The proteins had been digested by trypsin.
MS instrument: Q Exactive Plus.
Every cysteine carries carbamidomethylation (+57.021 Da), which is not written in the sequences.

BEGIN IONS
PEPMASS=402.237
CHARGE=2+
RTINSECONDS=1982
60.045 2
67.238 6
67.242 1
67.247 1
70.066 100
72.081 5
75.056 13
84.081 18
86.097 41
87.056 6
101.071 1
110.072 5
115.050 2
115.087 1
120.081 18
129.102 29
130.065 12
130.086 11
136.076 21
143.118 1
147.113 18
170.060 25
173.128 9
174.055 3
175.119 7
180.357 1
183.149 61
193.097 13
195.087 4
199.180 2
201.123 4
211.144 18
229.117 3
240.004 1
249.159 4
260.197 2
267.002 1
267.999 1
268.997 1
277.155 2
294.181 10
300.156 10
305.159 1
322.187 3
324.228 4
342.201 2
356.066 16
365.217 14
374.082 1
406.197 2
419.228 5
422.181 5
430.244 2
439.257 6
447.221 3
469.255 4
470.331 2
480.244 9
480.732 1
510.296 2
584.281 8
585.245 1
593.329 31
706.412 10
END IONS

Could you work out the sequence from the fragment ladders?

Precursor neutral mass is 802.459 Da (m/z 402.237, charge state 2+).

Reading from the C-terminal end, the y series starts at water plus a proton (19.018):
y1 147.113: +128.095 = K
y2 294.181: +147.068 = F
y3 365.217: +71.036 = A
y4 480.244: +115.027 = D
y5 593.329: +113.085 = L/I
y6 706.412: +113.083 = L/I
MH+ exceeds the last y ion by 97.05, corresponding to P

The b ions, taken from the N-terminus, build up from a proton (1.007):
b2 211.144: +210.137 = a mass that would fit L/I + P
b3 324.228: +113.084 = L/I
b4 439.257: +115.029 = D
b5 510.296: +71.039 = A
Last b ion to MH+ minus water: 275.16 = a mass that would fit F + K

The match is the peptide PILDAFK. Its calculated mass is 802.459 Da. The masses do not tell L from I, so that choice is not read from the ladders.

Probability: 95%
Assignments: imm. P at 70.066; a2 at 183.149; imm. L/I at 86.097; y5 at 593.329; y1-H2O at 129.102; y1 at 147.113; b2 at 211.144; imm. K-NH3 at 84.081; imm. F at 120.081; y3 at 365.217; y1-NH3 at 130.086; y2 at 294.181; internal LDA at 300.156; y6 at 706.412; y4 at 480.244; b4 at 439.257; internal LD-CO at 201.123; b3 at 324.228; internal LDAF at 447.221; internal LD at 229.117; y2-NH3 at 277.155; internal ILD at 342.201; b5 at 510.296